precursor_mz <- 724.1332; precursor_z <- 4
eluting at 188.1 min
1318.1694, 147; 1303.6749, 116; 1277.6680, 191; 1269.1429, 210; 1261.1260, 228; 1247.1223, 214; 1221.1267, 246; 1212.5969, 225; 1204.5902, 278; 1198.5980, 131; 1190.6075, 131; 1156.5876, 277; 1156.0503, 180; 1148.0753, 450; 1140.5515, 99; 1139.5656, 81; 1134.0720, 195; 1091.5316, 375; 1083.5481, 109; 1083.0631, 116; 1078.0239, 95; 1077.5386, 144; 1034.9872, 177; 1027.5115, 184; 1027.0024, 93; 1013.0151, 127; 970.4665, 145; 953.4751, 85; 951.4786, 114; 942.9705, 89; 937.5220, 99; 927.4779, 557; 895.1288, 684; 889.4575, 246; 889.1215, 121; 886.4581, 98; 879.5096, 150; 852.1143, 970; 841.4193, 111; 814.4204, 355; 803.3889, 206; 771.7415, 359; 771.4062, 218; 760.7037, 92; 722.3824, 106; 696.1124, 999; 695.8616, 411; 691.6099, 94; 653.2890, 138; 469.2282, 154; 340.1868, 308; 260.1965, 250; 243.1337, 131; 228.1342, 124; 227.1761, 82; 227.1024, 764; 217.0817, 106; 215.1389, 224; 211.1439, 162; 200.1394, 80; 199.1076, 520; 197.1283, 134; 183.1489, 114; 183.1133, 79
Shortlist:
  IPELEFYEDRLFEQANRIEQLLK, probability 90%
Molecular formula: C132H205N33O40 | Calculated monoisotopic mass: 2892.5022 Da | Mass error: +0.5 ppm | Share of listed intensity explained: 57% | Bonds covered: 9 of 22 | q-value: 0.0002 | Source protein: Ribosome-binding factor A (rbfA, Q8KFT0) | Taxon: Chlorobaculum tepidum | Order not shown by the fragments: Y7-D9, R10-Q20, L22-K23
Peaks accounted for: 260.1965 = y2 | 879.5096 = y14^2+ | 1083.0631 = y17^2+ | 722.3824 = y17^3+ | 771.4062 = y18^3+ | 1221.1267 = y19^2+ | 814.4204 = y19^3+ | 1277.6680 = y20^2+ | 852.1143 = y20^3+ | 895.1288 = y21^3+ | 927.4779 = y22^3+ | 695.8616 = y22^4+ | 211.1439 = b2 | 340.1868 = b3 | 1261.1260 = b20^2+ | 183.1489 = a2 | 199.1076 = internal-PE-CO | 215.1389 = internal-EL-CO | 227.1024 = internal-PE | 227.1761 = internal-LL | 243.1337 = internal-EL | 469.2282 = internal-PELE | 696.1124 = y22^4+ M+1 | 771.7415 = y18^3+ M+1

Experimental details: The sample was sourced from Chlorobaculum tepidum TLS. Conditions of this sample: material: whole cell lysate; time: 40 hours post incubation. Cleaved with trypsin. Acquired with HCD fragmentation.